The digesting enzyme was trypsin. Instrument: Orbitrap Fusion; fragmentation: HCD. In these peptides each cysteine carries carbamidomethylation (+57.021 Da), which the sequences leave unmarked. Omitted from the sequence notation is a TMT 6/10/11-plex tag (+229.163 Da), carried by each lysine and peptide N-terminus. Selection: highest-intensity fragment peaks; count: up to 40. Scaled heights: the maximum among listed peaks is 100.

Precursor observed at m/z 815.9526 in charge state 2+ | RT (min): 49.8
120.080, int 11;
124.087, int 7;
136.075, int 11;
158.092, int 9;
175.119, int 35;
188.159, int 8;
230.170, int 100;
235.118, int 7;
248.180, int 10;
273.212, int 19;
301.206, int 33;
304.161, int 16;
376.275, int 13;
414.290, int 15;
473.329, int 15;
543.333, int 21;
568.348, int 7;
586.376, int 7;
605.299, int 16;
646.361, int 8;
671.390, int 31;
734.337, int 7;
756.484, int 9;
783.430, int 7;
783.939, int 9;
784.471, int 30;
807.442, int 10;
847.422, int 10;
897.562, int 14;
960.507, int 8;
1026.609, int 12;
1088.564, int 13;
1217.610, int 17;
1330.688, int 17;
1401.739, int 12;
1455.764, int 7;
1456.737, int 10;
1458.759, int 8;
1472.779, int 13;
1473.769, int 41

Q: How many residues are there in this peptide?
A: A total of 12 residues.

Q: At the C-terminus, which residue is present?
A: Arginine, i.e. R.

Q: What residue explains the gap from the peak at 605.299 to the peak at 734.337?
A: The match is glutamate (E): gap 129.038, residue mass 129.043.

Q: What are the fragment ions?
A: y1 +R 175.119, y5 605.299, y6 +E 734.337, y7 +L 847.422, y8 +L 960.507, y9 +Q 1088.564, y10 +E 1217.610, y11 +L 1330.688, b1 +A 301.206, b2 +L 414.290, b3 +E 543.333, b4 +Q 671.390, b5 +L 784.471, b6 +L 897.562, b7 +E 1026.609, y1-NH3 158.092, a1 273.212, a5 756.484, p-NH3(2+) 807.442, cleaved tag 230.170

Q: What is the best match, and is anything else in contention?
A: ALEQLLENNTTR (very high, 99%)

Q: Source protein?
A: Zinc finger FYVE domain-containing protein 1 (ZFYVE1, Q9HBF4), residues 377 to 388.

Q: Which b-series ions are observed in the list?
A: b1, b2, b3, b4, b5, b6 and b7.